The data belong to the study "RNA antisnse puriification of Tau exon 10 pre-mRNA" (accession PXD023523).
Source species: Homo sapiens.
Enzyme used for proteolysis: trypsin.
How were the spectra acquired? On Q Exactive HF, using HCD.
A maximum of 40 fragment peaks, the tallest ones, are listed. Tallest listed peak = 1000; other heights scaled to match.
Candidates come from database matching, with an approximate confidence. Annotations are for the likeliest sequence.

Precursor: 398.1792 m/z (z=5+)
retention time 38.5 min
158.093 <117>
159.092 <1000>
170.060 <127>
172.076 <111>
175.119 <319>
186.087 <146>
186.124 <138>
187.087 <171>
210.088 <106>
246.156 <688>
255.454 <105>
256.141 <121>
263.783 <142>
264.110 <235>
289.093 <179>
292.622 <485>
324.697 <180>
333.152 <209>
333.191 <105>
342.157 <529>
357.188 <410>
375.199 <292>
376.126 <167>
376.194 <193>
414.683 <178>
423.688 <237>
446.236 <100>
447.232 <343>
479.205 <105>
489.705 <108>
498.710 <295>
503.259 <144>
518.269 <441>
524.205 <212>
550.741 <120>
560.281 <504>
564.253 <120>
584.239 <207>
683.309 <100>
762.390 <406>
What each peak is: -
Top hit: unknown
Observed mass: 1985.860 Da